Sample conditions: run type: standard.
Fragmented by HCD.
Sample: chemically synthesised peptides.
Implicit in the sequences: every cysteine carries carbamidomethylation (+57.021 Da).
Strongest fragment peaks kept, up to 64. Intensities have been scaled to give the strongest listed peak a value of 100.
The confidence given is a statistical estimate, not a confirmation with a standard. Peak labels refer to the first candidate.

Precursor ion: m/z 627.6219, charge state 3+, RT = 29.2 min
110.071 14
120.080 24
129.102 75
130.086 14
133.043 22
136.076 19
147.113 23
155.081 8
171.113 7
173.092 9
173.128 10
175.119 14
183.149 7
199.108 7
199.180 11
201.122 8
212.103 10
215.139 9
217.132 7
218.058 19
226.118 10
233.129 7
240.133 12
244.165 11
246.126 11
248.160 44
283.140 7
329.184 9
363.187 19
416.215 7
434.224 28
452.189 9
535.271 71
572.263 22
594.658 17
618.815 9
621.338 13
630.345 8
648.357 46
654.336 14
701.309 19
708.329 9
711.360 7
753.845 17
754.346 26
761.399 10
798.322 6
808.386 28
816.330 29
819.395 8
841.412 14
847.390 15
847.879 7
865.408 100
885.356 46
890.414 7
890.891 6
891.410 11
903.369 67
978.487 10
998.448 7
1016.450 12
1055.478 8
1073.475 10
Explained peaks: y1 147.113 | y2 248.160 | y3 363.187 | y4 434.224 | y5 535.271 | y6 648.357 | y7 808.386 | y8 865.408 | y9 978.487 | b3 329.184 | b6 572.263 | b7 701.309 | b8 816.330 | b9 903.369 | b9++ 452.189 | b10 1016.450 | b11 1073.475 | y1-H2O 129.102 | y1-NH3 130.086 | y3-H2O++ 173.092 | y4-H2O 416.215 | y6-H2O 630.345 | y8-H2O 847.390 | b8-H2O 798.322 | b9-H2O 885.356 | b10-H2O 998.448 | int. LG 171.113 | int. SL-CO 173.128 | int. SL 201.122 | int. LT 215.139 | int. GC 218.058 | Imm-C(cam) 133.043
Peptide: KAEGGEEDSLGCLTADTK, 0.99
Modifications: only the fixed ones; Calculated monoisotopic mass: 1879.8469 Da; Neutral mass: 1879.844 Da